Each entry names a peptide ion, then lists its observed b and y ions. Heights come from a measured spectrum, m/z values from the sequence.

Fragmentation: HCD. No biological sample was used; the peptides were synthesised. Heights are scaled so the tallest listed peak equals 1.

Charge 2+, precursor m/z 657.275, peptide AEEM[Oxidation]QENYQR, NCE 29
175.119 0.40 y1
201.087 0.73 b2
303.178 0.41 y2
330.130 0.32 b3
419.196 0.05 y6^2
466.241 0.45 y3
477.165 0.17 b4
492.714 0.24 y7^2
557.235 0.14 y8^2
580.284 0.81 y4
605.224 0.05 b5
709.326 0.78 y5
734.266 0.06 b6
837.385 1.00 y6
848.309 0.05 b7
984.420 0.43 y7
1011.372 0.05 b8
1113.463 0.39 y8

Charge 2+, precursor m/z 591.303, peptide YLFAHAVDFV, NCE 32
118.086 0.34 y1
265.155 0.31 y2
277.155 0.25 b2
424.223 0.08 b3
459.229 0.06 b8^2
495.260 0.03 b4
632.319 0.17 b5
687.346 0.14 y6
703.356 0.40 b6
758.383 0.06 y7
802.425 0.21 b7
905.452 0.29 y8
917.452 1.00 b8
1018.536 0.07 y9
1064.520 0.17 b9

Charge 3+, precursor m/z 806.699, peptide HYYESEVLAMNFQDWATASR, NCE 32
175.119 0.22 y1
262.151 0.16 y2
301.130 0.24 b2
333.188 0.15 y3
434.236 0.25 y4
454.693 0.15 b7^2
464.193 0.11 b3
505.273 0.32 y5
511.235 0.15 b8^2
546.753 0.05 b9^2
593.235 0.05 b4
691.352 0.55 y6
742.829 0.05 b12^2
806.379 0.61 y7
809.310 0.58 b6
908.378 1.00 b7
934.438 0.54 y8
1021.463 0.30 b8
1081.506 0.28 y9
1092.500 0.39 b9
1195.549 0.36 y10
1326.590 0.14 y11
1397.627 0.05 y12

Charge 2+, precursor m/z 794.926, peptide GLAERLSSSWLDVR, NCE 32
171.113 0.01 b2
175.119 0.10 y1
274.187 1.00 y2
371.193 0.01 b4
389.214 0.01 y3
527.294 0.01 b5
609.833 0.02 y10^2
862.442 0.02 y7
901.474 0.01 b9
949.474 0.06 y8
1062.558 0.06 y9
1087.553 0.02 b10
1200.637 0.02 b11
1218.659 0.01 y10
1315.664 0.68 b12

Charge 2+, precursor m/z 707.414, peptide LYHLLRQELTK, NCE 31
147.113 0.23 y1
248.160 0.34 y2
277.155 0.02 b2
361.245 0.12 y3
414.214 0.51 b3
462.774 0.02 b7^2
490.287 0.01 y4
527.296 0.57 b8^2
527.298 0.57 b4
569.341 1.00 y9^2
583.838 0.25 b9^2
618.346 0.03 y5
634.362 0.15 b10^2
640.382 0.07 b5
650.872 0.27 y10^2
774.447 0.18 y6
796.483 0.06 b6
887.531 0.34 y7
924.541 0.03 b7
1000.615 0.42 y8
1053.584 0.37 b8
1137.674 0.22 y9
1166.668 0.28 b9
1267.716 0.11 b10

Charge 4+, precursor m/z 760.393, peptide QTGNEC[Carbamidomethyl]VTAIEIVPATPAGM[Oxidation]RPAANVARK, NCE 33
147.113 0.05 y1
452.251 0.02 y13^3
485.933 0.02 y14^3
530.221 0.01 b5
541.963 0.07 y16^3
593.827 0.02 y11^2
629.346 0.03 y12^2
677.872 0.19 y13^2
690.251 0.02 b6
728.396 0.11 y14^2
763.915 0.06 y15^2
789.320 0.05 b7
812.441 1.00 y16^2
826.489 0.02 y8
861.975 0.10 y17^2
890.367 0.02 b8
918.517 0.06 y18^2
961.404 0.14 b9
983.039 0.06 y19^2
1074.488 0.05 b10
1203.531 0.11 b11
1316.615 0.02 b12

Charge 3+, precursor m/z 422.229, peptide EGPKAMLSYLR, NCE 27
175.119 0.09 y1
187.071 0.01 b2
226.137 0.02 y3^2
269.653 0.05 y4^2
288.203 0.25 y2
307.652 0.01 b6^2
326.195 0.02 y5^2
407.710 0.01 b8^2
412.219 0.01 b4
451.266 0.37 y3
483.256 0.02 b5
491.281 0.01 y8^2
538.298 1.00 y4
539.807 0.02 y9^2
614.297 0.17 b6
651.382 0.20 y5
727.381 0.03 b7
782.423 0.01 y6
814.413 0.01 b8
853.460 0.02 y7
981.555 0.01 y8

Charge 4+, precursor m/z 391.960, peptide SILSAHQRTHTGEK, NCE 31
147.113 0.24 y1
201.123 0.27 b2
276.155 0.04 y2
286.145 0.01 y5^2
333.177 0.13 y3
365.188 0.17 y9^3
388.867 0.13 y10^3
414.720 0.04 y7^2
417.878 0.26 y11^3
434.225 0.16 y4
455.573 0.26 y12^3
478.749 0.16 y8^2
493.267 0.01 y13^3
547.279 0.40 y9^2
566.305 0.01 b10^2
571.283 0.05 y5
582.797 0.39 y10^2
626.313 1.00 y11^2
672.331 0.02 y6
682.855 0.03 y12^2
956.491 0.05 y8

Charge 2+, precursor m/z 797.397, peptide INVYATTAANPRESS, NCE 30
228.134 1.00 b2
327.203 0.53 b3
478.226 0.02 y4
561.303 0.05 b5
575.278 0.37 y5
689.321 0.26 y6
760.358 0.41 y7
831.396 0.40 y8
932.443 0.44 y9
1033.491 0.66 y10
1104.528 0.58 y11
1267.591 0.55 y12
1366.660 0.12 y13

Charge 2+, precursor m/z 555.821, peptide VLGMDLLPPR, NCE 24
175.119 0.05 y1
213.160 0.36 b2
270.181 0.15 b3
369.224 0.80 y3
482.309 0.22 y4
506.286 0.05 y9^2
595.393 0.06 y5
629.333 0.07 b6
710.420 0.30 y6
742.417 0.20 b7
841.460 0.06 y7
898.482 1.00 y8